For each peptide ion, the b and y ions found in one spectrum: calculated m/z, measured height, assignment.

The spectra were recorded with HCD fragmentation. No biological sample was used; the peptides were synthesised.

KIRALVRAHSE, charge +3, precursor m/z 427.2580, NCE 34
148.060 37 y1
235.092 44 y2
291.708 1 b5++
372.151 3 y3
398.287 2 b3
419.293 13 b7++
454.811 6 b8++
519.794 3 y9++
523.341 100 b9++
566.857 13 b10++
599.290 2 y5
698.358 2 y6
908.615 3 b8

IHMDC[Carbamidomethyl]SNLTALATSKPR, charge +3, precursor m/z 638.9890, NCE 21
251.150 36 b2
272.172 3 y2
382.191 8 b3
386.737 3 y7++
472.780 3 y9++
487.299 4 y4
497.218 3 b4
572.250 4 b10++
588.346 13 y5
628.792 3 b11++
659.383 13 y6
709.875 5 y13++
767.388 14 y14++
772.468 7 y7
832.908 100 y15++
843.505 8 y8
944.552 4 y9
1143.492 3 b10

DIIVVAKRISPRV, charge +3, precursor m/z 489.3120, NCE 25
118.086 2 y1
229.118 20 b2
342.202 8 b3
364.232 1 y6++
428.280 2 y7++
441.271 3 b4
448.290 1 b8++
458.272 1 y4
463.798 7 y8++
513.333 27 y9++
540.339 1 b5
562.867 60 y10++
571.356 1 y5
619.409 100 y11++
674.925 3 b12++
675.951 1 y12++